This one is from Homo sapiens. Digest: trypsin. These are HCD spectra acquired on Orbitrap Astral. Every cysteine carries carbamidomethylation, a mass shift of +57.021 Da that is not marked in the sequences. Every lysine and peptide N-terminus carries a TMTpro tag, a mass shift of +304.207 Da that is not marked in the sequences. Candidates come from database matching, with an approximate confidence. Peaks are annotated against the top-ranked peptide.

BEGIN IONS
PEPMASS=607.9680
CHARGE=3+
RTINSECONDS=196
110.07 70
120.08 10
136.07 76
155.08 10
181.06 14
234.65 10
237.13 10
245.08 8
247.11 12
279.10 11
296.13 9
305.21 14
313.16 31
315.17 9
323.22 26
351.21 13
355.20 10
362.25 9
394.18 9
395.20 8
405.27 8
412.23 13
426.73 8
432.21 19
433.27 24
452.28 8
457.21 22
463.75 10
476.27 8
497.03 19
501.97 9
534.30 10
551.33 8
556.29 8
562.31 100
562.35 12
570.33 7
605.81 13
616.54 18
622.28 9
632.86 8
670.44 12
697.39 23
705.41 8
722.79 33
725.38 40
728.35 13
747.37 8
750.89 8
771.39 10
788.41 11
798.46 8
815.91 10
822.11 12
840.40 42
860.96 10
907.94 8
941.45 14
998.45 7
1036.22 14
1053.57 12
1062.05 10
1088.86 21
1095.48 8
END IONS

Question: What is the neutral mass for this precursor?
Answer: 1820.882 Da. Working: subtract the proton mass 1.00728 from the m/z, then multiply by 3.

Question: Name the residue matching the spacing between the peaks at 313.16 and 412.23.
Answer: The two peaks differ by 99.07; this matches valine (V), residue mass 99.07.

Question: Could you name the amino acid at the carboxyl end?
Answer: Arginine [R].

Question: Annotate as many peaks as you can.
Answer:
m/z 313.16: y2
m/z 412.23: y3
m/z 355.20: y6^2
m/z 433.27: b1
m/z 562.31: b2
m/z 725.38: b3
m/z 840.40: b4
m/z 296.13: y2-NH3
m/z 395.20: y3-NH3
m/z 622.28: y11-NH3^2
m/z 1095.48: b7-H2O
m/z 405.27: a1
m/z 697.39: a3
m/z 155.08: int GP
m/z 237.13: int VH
m/z 245.08: int DE
m/z 279.10: int YD
m/z 534.30: int PSIVH
m/z 110.07: imm(H)
m/z 136.07: imm(Y)
m/z 305.21: cleaved tag

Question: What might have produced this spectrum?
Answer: QEYDESGPSIVHR(cit) [probable]

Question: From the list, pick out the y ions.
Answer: y2, y3 and y6.